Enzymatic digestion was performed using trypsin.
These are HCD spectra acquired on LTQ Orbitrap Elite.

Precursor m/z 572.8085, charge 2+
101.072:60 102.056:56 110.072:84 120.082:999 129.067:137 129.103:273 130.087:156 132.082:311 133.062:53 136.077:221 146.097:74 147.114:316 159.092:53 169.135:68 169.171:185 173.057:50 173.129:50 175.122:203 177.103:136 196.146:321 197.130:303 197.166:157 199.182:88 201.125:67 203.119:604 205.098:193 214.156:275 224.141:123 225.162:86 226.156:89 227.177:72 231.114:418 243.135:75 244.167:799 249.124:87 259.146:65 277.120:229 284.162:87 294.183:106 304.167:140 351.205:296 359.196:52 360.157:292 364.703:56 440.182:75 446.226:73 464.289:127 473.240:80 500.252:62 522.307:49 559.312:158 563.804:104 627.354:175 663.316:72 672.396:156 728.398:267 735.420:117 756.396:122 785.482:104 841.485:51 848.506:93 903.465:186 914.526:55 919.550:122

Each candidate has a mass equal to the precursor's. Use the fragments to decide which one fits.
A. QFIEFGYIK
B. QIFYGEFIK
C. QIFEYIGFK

C fits best. Compare the matched b and y ions: 3 for A, 3 for B and 7 for C.

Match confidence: near certain
Annotated peaks: 120.082 (imm. F) | 147.114 (y1) | 351.205 (y3) | 214.156 (a2) | 129.103 (y1-H2O) | 136.077 (imm. Y) | 903.465 (y7) | 627.354 (y5) | 130.087 (y1-NH3) | 464.289 (y4) | 224.141 (b2-H2O) | 756.396 (y6) | 294.183 (y2) | 563.804 (precursor-H2O++) | 440.182 (internal FEY) | 663.316 (b5-H2O) | 500.252 (b4-H2O) | 101.072 (a1) | 102.056 (imm. E)